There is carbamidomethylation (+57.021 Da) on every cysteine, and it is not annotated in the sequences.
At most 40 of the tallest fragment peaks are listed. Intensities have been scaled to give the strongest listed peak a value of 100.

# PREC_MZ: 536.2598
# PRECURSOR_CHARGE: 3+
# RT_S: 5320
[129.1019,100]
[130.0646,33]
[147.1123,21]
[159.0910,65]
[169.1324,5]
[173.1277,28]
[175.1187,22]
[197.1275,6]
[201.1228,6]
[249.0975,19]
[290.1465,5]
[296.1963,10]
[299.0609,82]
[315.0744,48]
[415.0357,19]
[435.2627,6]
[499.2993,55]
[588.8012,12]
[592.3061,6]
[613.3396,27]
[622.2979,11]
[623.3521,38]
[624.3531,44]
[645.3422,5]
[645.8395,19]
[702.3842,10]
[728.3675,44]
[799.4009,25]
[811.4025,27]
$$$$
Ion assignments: 175.1187: y1, 499.2993: y4, 613.3396: y5, 728.3675: y6, 799.4009: y7, 622.2979: b5, 249.0975: b2-17, 159.0910: imm W
Best match: QHLDQWADNPQVR (prob. 99%)
Calculated mass: 1605.7648 Da
Precursor error: -4.5 ppm
Intensity explained: 34%
Cleavages seen: 6 of 12
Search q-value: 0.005
Protein: 3-hydroxyisobutyryl-CoA hydrolase (PP_3491, Q88H70)
Protein positions: 46-58
Species: Pseudomonas putida
Order taken from the database: Q1-Q5, P10-V12

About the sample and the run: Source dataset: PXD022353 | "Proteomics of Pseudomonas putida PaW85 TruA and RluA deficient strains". Taxon: Pseudomonas putida KT2440. Recorded for this sample: strain: PaW85 (KT2440 isogenic); material: whole cells; genotype: truA deletion; medium: M9 glucose + casamino acids; time: mid-log phase. Proteins were proteolysed with trypsin. Data acquired on LTQ Orbitrap XL.